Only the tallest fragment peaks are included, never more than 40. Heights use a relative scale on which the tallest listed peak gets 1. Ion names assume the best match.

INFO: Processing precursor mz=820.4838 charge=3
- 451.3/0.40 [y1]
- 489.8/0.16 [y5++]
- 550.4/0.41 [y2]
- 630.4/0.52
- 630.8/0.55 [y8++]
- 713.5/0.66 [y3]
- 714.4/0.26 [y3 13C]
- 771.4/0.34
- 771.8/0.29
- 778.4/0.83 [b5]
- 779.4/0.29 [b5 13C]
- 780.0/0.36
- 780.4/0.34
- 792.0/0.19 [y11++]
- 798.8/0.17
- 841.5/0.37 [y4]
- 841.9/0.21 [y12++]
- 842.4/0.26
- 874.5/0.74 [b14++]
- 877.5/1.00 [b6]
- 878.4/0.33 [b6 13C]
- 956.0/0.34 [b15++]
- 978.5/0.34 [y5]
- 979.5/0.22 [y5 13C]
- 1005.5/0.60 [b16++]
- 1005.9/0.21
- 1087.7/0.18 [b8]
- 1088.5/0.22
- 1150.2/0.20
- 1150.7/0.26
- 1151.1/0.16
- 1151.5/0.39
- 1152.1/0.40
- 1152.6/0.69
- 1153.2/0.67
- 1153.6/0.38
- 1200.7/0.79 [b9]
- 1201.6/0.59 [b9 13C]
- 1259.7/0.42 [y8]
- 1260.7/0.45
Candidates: {"[TMTpro]-MAGVDVPLLPLAHQYVK[TMTpro]": 0.99}
Modifications: a TMTpro tag on the N-terminus and a TMTpro tag on K17; Elemental formula: C102[13C]14H189N23[15N]4O28S; Calculated mass: 2458.4267 Da; Intensity explained: 61%; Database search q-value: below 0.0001

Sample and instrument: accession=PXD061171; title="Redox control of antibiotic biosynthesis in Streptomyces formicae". The biological material was derived from Streptomyces formicae. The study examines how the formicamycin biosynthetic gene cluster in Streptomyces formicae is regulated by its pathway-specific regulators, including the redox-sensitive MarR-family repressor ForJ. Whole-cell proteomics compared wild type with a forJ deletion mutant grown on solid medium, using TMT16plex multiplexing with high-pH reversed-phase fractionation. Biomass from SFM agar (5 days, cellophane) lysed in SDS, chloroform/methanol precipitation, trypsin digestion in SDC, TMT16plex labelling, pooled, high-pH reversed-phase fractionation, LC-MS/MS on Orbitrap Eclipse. Conditions of this sample: material: whole-cell biomass; medium: SFM agar; time: 5 days growth. Digestion was done with trypsin. Acquisition: CID on Orbitrap Eclipse. Expect fragment mass errors of up to 0.5 m/z.